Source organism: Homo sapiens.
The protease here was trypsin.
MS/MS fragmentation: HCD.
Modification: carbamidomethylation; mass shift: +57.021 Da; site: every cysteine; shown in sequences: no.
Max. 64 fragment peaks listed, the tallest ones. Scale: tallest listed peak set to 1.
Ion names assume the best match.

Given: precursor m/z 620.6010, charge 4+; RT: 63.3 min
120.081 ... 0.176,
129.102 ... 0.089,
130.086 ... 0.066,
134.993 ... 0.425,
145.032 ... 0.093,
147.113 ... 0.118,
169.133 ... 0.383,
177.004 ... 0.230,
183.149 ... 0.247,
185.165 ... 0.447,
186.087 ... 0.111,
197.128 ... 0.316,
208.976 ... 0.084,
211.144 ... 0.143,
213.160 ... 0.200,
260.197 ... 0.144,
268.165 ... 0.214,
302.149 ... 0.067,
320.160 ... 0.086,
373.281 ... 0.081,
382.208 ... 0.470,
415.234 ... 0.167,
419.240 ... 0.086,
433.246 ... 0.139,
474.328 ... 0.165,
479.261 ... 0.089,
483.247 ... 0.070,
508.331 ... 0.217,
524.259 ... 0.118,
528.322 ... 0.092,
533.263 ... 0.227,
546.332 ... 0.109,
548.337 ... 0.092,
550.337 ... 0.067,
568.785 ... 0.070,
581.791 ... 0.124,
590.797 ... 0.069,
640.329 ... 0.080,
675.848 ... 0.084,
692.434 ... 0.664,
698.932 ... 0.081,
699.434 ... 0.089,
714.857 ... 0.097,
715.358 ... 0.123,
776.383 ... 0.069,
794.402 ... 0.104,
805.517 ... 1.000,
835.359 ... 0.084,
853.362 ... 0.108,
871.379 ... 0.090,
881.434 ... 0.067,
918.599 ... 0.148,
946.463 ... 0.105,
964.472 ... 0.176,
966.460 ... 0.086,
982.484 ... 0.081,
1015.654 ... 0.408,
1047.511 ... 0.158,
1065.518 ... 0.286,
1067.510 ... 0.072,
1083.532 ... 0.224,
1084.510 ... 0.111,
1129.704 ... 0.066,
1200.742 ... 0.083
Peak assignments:
147.11 y1
260.20 y2
373.28 y3
474.33 y4
692.43 y6
805.52 y7
918.60 y8
1015.65 y9
508.33 y9++
1129.70 y10
1200.74 y11
698.93 y13++
213.16 b2
550.34 b5
794.40 b7
881.43 b8
982.48 b9
1083.53 b10
590.80 b11++
640.33 b12++
675.85 b13++
129.10 y1-H2O
130.09 y1-NH3
964.47 b9-H2O
1065.52 b10-H2O
533.26 b10-H2O++
581.79 b11-H2O++
185.17 a2
169.13 internal PV-CO
183.15 internal PL-CO
186.09 internal AN
197.13 internal PV
211.14 internal PL
268.17 internal PVA
302.15 internal AFT-H2O
320.16 internal AFT
382.21 internal PVAN
433.25 internal LAFT
479.26 internal PVANP
120.08 immonium F
699.43 y13++ M+1
Leading candidate: VLSLHEDSTTPVANPLLAFTLIK
Conf.: 99%
Modified residues: none; Formula: C114H187N27O34; Intensity explained: 75%; Bonds covered: 17 of 22; Protein's organism: Homo sapiens; Neutral mass: 2478.375 Da; Order not fixed by the main ion series: V1-L2, S3-H5, E6-D7, A18-F19